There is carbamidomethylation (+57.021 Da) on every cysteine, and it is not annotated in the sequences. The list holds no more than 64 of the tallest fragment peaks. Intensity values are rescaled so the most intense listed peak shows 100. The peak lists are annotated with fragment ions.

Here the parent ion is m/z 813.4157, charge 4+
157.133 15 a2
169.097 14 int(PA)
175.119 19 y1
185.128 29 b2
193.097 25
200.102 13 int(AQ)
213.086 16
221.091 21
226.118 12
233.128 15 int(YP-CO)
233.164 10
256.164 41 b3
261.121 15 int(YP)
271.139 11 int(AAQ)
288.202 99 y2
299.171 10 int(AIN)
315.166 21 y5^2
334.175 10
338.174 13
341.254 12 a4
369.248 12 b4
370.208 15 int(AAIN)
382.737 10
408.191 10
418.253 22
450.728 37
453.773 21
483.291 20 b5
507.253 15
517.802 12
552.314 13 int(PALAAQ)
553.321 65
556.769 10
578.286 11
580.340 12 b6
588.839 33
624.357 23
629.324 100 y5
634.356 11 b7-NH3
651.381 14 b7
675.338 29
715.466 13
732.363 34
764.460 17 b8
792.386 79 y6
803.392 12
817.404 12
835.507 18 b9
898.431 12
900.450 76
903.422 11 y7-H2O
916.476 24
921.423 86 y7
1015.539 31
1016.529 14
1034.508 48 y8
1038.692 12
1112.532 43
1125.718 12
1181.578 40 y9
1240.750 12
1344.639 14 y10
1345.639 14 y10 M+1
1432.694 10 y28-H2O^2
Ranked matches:
1) LAAINPALAAQAAAAATAGNSSYFIEYPEDIR	0.50
2) LAALNPALAAQAAAAATAGNSSYFIEYPEDIR	0.50
Mass alone cannot separate the I and L versions.
Measured neutral mass: 3249.634 Da
Likely interfering peptide: GYLSPYFVNKPDTM[+15.9949]AAELDSPLLLLVDKK, 4+, precursor 814.18. Ions: b2 221.09, b3 334.18, y6 715.47, y9 1038.69, y10 1125.72, y11 1240.75

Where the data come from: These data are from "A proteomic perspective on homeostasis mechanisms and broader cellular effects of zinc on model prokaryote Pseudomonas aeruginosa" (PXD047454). Origin (species): Pseudomonas aeruginosa PAO1. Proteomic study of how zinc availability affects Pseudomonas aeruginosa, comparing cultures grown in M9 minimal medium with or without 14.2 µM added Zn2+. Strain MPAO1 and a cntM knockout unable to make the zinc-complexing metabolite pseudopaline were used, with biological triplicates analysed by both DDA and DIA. Protein cleavage by trypsin. Instrument: Q Exactive.